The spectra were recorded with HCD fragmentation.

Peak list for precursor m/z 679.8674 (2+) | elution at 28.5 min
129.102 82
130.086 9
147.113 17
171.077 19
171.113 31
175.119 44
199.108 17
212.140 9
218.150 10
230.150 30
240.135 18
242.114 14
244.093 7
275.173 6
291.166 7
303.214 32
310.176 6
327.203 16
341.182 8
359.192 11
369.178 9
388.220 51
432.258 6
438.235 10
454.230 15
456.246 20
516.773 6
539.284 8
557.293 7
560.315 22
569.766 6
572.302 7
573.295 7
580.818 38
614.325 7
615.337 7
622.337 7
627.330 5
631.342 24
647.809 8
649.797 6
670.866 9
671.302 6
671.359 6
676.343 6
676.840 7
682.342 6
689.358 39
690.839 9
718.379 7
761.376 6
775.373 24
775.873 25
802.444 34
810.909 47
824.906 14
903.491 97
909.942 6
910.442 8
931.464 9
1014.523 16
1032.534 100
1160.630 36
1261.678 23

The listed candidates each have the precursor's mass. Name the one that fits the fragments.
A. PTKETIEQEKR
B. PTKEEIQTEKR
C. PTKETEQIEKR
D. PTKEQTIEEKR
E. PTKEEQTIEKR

A
Count of matched b and y ions: 17 for A, 13 for B, 15 for C, 14 for D and 13 for E.

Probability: 0.99
Peak annotations: y8 = 1032.534, y7 = 903.491, y1 = 175.119, y5 = 689.358, y9²⁺ = 580.818, y9 = 1160.630, y6 = 802.444, y2 = 303.214, a2 = 171.113, internal TK = 230.150, y10²⁺ = 631.342, y10 = 1261.678, y4 = 560.315, b4 = 456.246, b2 = 199.108, b3 = 327.203, y8-H2O = 1014.523, internal TKE = 359.192, b4-H2O = 438.235, parent-H2O²⁺ = 670.866, internal TK-H2O = 212.140, internal TKE-H2O = 341.182, b5-H2O = 539.284, b5 = 557.293, y9-NH3²⁺ = 572.302, y10-H2O²⁺ = 622.337, y3 = 432.258, b3-NH3 = 310.176, y8²⁺ = 516.773, parent-NH3²⁺ = 671.359